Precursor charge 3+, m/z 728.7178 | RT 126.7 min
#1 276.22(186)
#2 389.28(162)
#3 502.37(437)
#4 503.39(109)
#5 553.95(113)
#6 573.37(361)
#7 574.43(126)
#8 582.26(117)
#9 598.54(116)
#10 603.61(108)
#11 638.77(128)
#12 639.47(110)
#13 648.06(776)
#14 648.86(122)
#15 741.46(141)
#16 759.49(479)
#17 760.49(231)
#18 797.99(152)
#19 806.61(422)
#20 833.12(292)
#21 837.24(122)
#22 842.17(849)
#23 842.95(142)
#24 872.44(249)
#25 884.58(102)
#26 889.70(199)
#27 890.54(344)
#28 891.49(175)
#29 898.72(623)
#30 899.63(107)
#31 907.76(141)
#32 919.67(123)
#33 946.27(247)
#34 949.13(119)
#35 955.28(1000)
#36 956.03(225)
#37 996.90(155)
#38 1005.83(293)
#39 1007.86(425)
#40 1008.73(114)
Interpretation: GLSIAPHTVEM(ox)AAMWAILTR - 45%; else GISIAPHTVEM(ox)AAMWAILTR - 45%
Peak labels (best match):
* 276.22 = y2
* 389.28 = y3
* 502.37 = y4
* 573.37 = y5
* 574.43 = y5 M+1
* 648.06 = b13(2+)
* 741.46 = y6-H2O
* 759.49 = y6
* 760.49 = y6 M+1
* 806.61 = b15(2+)
* 833.12 = b16-H2O(2+)
* 842.17 = b16(2+)
* 889.70 = b17-H2O(2+)
* 890.54 = y7
* 891.49 = y7 M+1
* 898.72 = b17(2+)
* 907.76 = y16(2+)
* 955.28 = b18(2+)
* 1005.83 = b19(2+)
* 1007.86 = y18(2+)

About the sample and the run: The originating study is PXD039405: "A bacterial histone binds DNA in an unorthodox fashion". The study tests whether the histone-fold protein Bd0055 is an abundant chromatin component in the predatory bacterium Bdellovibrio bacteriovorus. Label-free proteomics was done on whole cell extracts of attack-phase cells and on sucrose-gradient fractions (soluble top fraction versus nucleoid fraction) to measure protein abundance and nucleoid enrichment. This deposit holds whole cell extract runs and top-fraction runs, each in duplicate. The sample: organism: Bdellovibrio bacteriovorus; material: cells; extract: sucrose gradient top fraction (soluble cytosolic proteins); method: LTQ Orbitrap Velos, CID, 120 min stepped gradient. Enzyme: trypsin. Method used for fragmentation: CID. Low-resolution MS/MS; allow 0.5 m/z on fragment masses.